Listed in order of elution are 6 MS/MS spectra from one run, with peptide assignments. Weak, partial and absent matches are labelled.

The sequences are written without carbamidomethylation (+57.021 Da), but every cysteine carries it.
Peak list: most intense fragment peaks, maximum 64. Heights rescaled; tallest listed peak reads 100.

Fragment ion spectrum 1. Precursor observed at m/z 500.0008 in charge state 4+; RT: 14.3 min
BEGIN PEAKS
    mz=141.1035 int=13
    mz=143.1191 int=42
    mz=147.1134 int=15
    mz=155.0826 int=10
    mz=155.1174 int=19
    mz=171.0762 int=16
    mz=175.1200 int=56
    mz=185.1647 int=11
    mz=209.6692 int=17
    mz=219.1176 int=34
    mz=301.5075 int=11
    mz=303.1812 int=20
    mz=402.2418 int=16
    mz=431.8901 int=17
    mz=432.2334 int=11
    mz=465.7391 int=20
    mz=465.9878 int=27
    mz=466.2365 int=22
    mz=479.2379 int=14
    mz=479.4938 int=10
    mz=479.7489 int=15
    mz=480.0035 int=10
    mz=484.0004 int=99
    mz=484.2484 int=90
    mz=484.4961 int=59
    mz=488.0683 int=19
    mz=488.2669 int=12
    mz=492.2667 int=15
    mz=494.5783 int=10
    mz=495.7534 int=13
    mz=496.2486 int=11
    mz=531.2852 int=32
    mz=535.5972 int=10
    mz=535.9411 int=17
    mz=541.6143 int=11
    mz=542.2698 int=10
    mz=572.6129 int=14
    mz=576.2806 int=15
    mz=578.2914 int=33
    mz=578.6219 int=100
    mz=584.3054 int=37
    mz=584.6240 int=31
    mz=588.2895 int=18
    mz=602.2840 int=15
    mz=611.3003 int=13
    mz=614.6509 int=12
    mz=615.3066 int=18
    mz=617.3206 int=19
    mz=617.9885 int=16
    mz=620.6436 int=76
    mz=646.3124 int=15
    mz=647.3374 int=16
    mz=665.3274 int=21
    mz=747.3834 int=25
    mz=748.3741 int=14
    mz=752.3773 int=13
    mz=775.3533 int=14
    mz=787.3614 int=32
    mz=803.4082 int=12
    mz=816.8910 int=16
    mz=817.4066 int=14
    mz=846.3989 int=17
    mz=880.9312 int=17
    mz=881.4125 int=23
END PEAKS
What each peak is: 175.12 is y1+, 219.12 is a2+, 303.18 is y2+, 402.24 is y3+, 431.89 is y10+++, 531.29 is y4+, 541.61 is y13+++, 576.28 is b9++, 617.32 is y15+++, 646.31 is y5+, 647.34 is y10++, 747.38 is y12++, 775.35 is y6+, 846.40 is b7+
Interpretation: M(+15.99)VQEAEK(+14.02)YK(+14.02)AEDEVQR
Probability correct: 80%

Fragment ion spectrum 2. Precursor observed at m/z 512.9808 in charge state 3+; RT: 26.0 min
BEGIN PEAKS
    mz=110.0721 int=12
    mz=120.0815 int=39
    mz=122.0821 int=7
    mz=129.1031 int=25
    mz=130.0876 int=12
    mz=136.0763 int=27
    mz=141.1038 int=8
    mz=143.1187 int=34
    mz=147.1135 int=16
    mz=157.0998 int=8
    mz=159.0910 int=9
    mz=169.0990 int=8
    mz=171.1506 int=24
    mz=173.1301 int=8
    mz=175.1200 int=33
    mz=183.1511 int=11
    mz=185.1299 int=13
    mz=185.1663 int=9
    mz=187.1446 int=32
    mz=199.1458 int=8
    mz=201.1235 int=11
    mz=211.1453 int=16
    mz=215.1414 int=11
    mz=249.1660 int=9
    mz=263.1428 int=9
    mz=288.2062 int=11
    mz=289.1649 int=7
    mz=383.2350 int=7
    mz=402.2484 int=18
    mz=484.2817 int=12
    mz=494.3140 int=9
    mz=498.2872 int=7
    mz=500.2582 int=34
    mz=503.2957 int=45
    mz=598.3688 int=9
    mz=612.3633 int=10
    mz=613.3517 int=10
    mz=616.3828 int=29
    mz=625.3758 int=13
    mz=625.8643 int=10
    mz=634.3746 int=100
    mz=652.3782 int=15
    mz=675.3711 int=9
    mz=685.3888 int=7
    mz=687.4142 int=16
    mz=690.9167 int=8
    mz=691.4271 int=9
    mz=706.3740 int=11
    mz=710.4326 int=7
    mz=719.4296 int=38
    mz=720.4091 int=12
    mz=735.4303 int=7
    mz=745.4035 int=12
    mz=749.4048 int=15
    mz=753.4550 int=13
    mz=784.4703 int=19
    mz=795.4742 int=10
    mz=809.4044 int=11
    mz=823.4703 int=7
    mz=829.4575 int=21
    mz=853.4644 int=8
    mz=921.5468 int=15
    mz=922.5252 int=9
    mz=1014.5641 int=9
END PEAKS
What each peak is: 129.10 is a2+, 141.10 is int. PA-CO, 157.10 is b2+, 169.10 is int. PA, 175.12 is y1+, 183.15 is int. IP-CO, 185.13 is int. AL, 187.14 is int. LT-CO, 211.15 is int. IP, 215.14 is int. LT, 289.16 is y2+, 402.25 is y3+, 484.28 is int. PK(+28.03)ET, 503.30 is y4+, 598.37 is y5-H2O+, 616.38 is y5+, 625.38 is y11-H2O++, 625.86 is y11-NH3++, 634.37 is y11++, 687.41 is y6+, 690.92 is y12++, 710.43 is y13-H2O++, 719.43 is y13++, 753.46 is b7+, 784.47 is y7+, 921.55 is b9+, 1014.56 is y9+
Interpretation: VGIPK(+28.03)ETPALTINR
Probability correct: 85%
Formula: C69H121N19O20

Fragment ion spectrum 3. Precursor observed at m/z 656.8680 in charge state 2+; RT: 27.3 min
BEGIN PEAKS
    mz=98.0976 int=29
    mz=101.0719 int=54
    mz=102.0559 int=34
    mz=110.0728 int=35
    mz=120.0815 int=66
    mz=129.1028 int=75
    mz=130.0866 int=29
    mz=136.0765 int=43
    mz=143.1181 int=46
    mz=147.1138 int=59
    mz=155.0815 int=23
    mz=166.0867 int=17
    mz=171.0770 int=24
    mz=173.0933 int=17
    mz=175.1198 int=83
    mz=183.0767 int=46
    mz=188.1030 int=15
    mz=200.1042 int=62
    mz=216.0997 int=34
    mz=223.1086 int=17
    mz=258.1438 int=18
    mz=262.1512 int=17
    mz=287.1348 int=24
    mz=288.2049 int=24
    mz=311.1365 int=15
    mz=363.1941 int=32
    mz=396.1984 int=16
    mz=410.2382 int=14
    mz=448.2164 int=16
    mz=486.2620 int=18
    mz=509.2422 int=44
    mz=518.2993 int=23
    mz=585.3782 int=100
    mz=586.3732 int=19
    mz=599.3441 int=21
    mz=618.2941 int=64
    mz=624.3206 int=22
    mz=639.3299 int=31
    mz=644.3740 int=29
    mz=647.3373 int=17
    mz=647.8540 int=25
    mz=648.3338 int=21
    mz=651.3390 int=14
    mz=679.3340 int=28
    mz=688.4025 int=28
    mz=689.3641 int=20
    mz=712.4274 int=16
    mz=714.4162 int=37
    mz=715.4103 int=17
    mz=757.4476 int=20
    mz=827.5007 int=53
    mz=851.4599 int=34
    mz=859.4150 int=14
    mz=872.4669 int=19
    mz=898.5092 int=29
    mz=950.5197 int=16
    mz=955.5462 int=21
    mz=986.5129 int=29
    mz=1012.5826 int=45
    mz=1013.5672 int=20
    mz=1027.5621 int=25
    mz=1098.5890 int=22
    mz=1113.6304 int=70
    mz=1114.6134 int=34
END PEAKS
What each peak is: 102.06 is imm(E), 120.08 is imm(F), 129.10 is y1-H2O+, 130.09 is y1-NH3+, 136.08 is imm(Y), 147.11 is y1+, 258.14 is y2-H2O+, 363.19 is y3+, 518.30 is b4+, 647.85 is parent-H2O++, 688.40 is b6+, 851.46 is b7+, 950.52 is b8+
Interpretation: K(+14.02)FLDGIYVSEK
Probability correct: 60%

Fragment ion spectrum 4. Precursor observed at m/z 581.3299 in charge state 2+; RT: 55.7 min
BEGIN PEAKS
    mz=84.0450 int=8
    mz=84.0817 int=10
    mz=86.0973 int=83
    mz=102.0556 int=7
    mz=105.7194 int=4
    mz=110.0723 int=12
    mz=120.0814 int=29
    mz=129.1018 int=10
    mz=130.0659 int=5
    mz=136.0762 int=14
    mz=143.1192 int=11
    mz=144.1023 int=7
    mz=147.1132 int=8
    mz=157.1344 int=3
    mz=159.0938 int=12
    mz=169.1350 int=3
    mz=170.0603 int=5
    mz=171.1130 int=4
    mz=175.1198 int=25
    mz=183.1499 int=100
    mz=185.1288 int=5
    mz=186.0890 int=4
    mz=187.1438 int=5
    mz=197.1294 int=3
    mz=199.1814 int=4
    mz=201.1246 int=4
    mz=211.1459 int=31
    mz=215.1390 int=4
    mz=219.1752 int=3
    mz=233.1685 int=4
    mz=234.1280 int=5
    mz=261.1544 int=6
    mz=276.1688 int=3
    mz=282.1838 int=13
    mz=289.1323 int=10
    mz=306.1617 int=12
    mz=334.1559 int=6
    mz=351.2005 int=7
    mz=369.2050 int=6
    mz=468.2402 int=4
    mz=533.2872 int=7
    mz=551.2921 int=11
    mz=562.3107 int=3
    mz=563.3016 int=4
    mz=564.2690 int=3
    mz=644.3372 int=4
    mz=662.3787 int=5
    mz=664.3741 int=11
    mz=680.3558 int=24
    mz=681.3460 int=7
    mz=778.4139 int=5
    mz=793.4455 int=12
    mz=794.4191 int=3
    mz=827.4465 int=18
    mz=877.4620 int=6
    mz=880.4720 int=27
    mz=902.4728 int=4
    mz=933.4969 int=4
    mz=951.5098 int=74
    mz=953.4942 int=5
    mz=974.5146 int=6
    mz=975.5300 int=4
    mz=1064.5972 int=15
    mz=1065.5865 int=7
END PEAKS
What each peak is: 86.10 is imm(L/I), 120.08 is imm(F), 157.13 is int. IA-CO, 159.09 is imm(W), 175.12 is y1+, 183.15 is a2+, 185.13 is int. IA, 201.12 is int. SI, 211.15 is b2+, 276.17 is y2+, 282.18 is b3+, 533.29 is y4+, 680.36 is y5+, 793.45 is y6+, 880.47 is y7+, 933.50 is y8-H2O+, 951.51 is y8+, 1064.60 is y9+
Interpretation: PIASIFAWTR
Probability correct: 99%
Formula: C56H84N14O13 | Peptide ends: one end was not made by the enzyme

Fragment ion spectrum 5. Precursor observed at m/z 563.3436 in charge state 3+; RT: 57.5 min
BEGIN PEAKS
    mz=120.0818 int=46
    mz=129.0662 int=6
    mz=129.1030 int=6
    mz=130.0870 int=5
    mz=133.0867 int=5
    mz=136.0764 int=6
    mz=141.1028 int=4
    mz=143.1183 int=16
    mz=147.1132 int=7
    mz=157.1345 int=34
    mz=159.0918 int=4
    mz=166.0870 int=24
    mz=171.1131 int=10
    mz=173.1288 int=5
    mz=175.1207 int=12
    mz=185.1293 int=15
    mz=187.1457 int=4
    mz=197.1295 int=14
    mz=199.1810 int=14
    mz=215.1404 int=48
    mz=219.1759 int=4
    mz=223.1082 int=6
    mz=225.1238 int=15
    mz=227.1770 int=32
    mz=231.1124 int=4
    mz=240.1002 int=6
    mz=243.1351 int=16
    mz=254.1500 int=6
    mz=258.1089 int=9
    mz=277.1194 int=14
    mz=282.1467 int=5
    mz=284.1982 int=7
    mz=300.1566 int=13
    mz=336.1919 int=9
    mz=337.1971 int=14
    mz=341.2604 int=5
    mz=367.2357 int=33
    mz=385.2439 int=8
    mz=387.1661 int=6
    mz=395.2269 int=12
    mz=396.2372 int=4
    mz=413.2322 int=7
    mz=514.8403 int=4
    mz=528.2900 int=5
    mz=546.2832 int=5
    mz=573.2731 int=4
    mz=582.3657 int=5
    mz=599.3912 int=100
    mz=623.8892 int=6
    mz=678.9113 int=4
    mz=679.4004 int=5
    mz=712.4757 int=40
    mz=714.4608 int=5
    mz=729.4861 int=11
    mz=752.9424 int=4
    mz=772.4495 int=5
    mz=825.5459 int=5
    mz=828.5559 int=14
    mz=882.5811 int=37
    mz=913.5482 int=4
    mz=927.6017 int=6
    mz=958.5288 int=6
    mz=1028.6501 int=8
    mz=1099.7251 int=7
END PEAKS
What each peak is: 120.08 is imm(F), 129.10 is y1-H2O+, 130.09 is y1-NH3+, 147.11 is y1+, 157.13 is a2+, 185.13 is b2+, 187.15 is y3++, 282.15 is int. VEA-H2O, 300.16 is int. VEA, 514.84 is y9++, 623.89 is y11++, 678.91 is y12-H2O++, 679.40 is y12-NH3++, 729.49 is y6+, 828.56 is y7+, 1099.73 is y10+
Interpretation: ALEQFATVVEAK(+28.03)LIK
Probability correct: 70%

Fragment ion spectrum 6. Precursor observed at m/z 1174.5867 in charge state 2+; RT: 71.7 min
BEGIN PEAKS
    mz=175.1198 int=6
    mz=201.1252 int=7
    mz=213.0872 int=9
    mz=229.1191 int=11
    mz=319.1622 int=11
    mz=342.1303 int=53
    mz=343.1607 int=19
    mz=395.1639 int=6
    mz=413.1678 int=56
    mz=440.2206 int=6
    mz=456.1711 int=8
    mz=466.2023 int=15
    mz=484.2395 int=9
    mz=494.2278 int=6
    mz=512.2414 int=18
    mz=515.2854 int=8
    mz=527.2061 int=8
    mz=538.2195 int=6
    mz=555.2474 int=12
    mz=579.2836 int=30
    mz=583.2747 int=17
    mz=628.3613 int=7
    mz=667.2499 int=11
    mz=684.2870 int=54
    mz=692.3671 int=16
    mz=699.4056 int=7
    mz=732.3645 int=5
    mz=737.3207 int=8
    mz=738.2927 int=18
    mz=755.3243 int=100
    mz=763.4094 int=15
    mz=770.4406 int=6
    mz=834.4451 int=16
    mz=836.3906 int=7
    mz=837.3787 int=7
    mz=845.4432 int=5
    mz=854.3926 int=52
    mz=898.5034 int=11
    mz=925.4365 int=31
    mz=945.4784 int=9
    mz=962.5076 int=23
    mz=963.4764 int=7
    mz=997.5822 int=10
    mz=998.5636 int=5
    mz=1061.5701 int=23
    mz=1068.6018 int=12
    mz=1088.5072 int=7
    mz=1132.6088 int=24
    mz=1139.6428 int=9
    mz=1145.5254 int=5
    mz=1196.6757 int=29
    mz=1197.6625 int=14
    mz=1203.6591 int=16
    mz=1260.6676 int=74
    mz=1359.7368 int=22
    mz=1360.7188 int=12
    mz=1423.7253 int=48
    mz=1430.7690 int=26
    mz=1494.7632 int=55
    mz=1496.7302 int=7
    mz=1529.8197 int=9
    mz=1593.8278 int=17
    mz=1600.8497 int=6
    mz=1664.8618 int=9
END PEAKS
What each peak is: 201.13 is a2+, 213.09 is int. PD, 229.12 is b2+, 319.16 is y3+, 342.13 is int. PDE, 343.16 is b3+, 413.17 is int. PDEA, 440.22 is b4+, 456.17 is int. NPDE, 466.20 is y4+, 512.24 is int. PDEAV, 515.29 is y5-CH4SO+, 538.22 is b5-NH3+, 555.25 is b5+, 579.28 is y5+, 583.27 is int. PDEAVA, 667.25 is b6-NH3+, 684.29 is b6+, 692.37 is y6+, 699.41 is y7-CH4SO+, 737.32 is b7-H2O+, 738.29 is b7-NH3+, 755.32 is b7+, 763.41 is y7+, 770.44 is y8-CH4SO+, 834.45 is y8+, 836.39 is b8-H2O+, 837.38 is b8-NH3+, 854.39 is b8+, 898.50 is y9-CH4SO+, 925.44 is b9+, 945.48 is y9-NH3+, 962.51 is y9+, 1061.57 is y10+, 1088.51 is b10+, 1132.61 is y11+, 1139.64 is y12-CH4SO+, 1145.53 is b11+, 1196.68 is y13-CH4SO+, 1203.66 is y12+, 1260.67 is y13+, 1359.74 is y14-CH4SO+, 1423.73 is y14+, 1430.77 is y15-CH4SO+, 1494.76 is y15+, 1496.73 is b15-H2O+, 1593.83 is y16+, 1664.86 is y17+
Interpretation: (+27.99)-SINPDEAVAYGAAVQAAILM(+15.99)GDK
Probability correct: 85%
Formula: C101H162N26O36S

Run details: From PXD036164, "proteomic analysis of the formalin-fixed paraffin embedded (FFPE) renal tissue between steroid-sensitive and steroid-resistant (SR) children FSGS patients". Sample from Homo sapiens. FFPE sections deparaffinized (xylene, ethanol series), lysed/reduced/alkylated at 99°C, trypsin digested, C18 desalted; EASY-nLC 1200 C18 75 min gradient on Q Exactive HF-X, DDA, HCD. The sample: material: kidney biopsy, formalin-fixed paraffin-embedded; clinical group: focal segmental glomerulosclerosis (children). Proteolytic enzyme: trypsin. The fragmentation method was HCD.